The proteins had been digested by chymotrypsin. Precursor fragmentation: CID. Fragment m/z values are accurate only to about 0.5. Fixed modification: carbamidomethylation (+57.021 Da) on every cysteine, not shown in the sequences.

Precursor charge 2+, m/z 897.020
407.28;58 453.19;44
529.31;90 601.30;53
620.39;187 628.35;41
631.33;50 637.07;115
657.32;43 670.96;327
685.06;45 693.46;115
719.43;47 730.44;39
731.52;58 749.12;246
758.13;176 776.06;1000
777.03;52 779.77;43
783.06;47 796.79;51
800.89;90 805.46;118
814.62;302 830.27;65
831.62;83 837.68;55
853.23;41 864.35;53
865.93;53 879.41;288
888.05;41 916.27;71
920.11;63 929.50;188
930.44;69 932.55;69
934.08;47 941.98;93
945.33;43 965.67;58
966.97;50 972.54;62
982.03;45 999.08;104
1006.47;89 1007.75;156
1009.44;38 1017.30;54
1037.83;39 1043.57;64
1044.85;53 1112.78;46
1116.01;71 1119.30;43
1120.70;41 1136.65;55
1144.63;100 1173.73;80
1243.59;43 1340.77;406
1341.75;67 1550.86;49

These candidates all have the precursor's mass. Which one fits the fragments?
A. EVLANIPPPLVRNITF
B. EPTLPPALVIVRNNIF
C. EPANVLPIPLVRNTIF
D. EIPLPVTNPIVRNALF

EIPLPVTNPIVRNALF, labeled D.

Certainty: near certain, 99%
Fragment matches:
b4: 453.19
y5: 620.39
b6-H2O: 631.33
y12++: 670.96
y6: 719.43
b14-H2O++: 749.12
b14++: 758.13
y14++: 776.06
b15-H2O++: 805.46
b15++ or y7-H2O: 814.62
b8: 864.35
parent-H2O++: 888.05
y8: 929.50
y8 iso1: 930.44
y9: 1043.57
y10: 1144.63
b11: 1173.73
y12: 1340.77
y12 iso1: 1341.75
y14: 1550.86